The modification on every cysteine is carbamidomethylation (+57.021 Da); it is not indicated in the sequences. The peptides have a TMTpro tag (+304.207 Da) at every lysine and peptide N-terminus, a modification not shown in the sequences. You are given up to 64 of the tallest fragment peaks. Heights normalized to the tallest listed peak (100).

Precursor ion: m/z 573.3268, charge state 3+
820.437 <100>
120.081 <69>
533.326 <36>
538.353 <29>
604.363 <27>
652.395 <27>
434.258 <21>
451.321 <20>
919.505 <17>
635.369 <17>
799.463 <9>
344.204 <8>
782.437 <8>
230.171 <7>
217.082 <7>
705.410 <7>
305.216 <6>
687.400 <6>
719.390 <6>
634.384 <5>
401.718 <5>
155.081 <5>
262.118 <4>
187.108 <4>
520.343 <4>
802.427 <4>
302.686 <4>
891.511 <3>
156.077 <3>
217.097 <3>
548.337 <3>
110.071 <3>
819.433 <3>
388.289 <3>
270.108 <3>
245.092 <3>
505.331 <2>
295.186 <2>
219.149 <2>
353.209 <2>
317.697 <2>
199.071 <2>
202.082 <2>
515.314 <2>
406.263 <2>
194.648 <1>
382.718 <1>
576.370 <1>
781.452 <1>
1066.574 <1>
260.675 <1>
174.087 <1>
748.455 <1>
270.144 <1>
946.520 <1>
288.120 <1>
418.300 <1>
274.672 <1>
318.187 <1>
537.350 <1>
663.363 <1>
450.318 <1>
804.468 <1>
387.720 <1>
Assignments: {"451.321": "y1 +K", "538.353": "y2 +S", "652.395": "y3 +N", "799.463": "y4 +F", "434.258": "b1 +E", "533.326": "b2 +V", "604.363": "b3 +A", "705.410": "b4 +T", "820.437": "b5 +D", "919.505": "b6 +V", "1066.574": "b7 +F", "520.343": "y2-H2O", "260.675": "y2-H2O++", "634.384": "y3-H2O", "635.369": "y3-NH3", "317.697": "y3-H2O++", "318.187": "y3-NH3++", "781.452": "y4-H2O", "782.437": "y4-NH3", "515.314": "b2-H2O", "687.400": "b4-H2O", "802.427": "b5-H2O", "406.263": "a1", "505.331": "a2", "576.370": "a3", "891.511": "a6", "174.087": "internal NS-CO", "199.071": "internal TD-H2O", "202.082": "internal NS", "217.082": "internal TD", "262.118": "internal FN", "270.108": "internal ATD-H2O", "288.120": "internal ATD", "120.081": "F immonium", "305.216": "whole tag"}
Top hit: EVATDVFNSK (confident, 99%)
Modifications: only the fixed ones
Mass error: +2.5 ppm
Backbone bonds with an ion: 9 of 9
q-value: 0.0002
Source protein: Tumor necrosis factor alpha-induced protein 8 (TNFAIP8, O95379)
Protein positions: 10-19
Measured neutral mass: 1716.959 Da

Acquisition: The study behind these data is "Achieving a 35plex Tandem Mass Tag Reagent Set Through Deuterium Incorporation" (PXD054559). The origin of the sample is Homo sapiens. The digestion used trypsin. Method used for fragmentation: HCD.